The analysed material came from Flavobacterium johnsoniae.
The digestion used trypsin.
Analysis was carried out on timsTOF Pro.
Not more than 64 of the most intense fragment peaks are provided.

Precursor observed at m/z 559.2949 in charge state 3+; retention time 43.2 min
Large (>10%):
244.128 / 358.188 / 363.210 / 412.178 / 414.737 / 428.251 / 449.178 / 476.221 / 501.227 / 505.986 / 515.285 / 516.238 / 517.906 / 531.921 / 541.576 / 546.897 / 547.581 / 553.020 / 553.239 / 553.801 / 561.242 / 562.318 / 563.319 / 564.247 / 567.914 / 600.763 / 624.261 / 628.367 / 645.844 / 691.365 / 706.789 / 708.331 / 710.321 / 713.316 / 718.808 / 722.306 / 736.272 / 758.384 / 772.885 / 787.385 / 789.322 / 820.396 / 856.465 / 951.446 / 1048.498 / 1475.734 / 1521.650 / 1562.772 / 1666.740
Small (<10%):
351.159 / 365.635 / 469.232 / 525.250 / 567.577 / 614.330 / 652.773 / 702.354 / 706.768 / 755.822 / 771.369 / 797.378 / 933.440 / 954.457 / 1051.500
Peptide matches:
1) LSADKIPMEESQSLK - 90%
Theoretical neutral mass: 1674.8498 Da
Precursor error: +7.8 ppm
Cleavages seen: 8 of 14
From protein: HD domain-containing protein (SAMN05444388_11079, A0A1M5SPF7)
Taxon: Flavobacterium johnsoniae
Observed mass: 1674.863 Da
Order taken from the database: A3-K5, S11-K15
Ion assignments: 562.32 -> y5, 691.37 -> y6, 820.40 -> y7, 951.45 -> y8, 476.22 -> y8^2, 1048.50 -> y9, 1475.73 -> y13, 1562.77 -> y14, 515.29 -> b5, 628.37 -> b6, 363.21 -> b7^2, 856.47 -> b8, 933.44 -> y8-18, 516.24 -> y9-17^2, 772.89 -> y14-18^2, 428.25 -> int. ADKI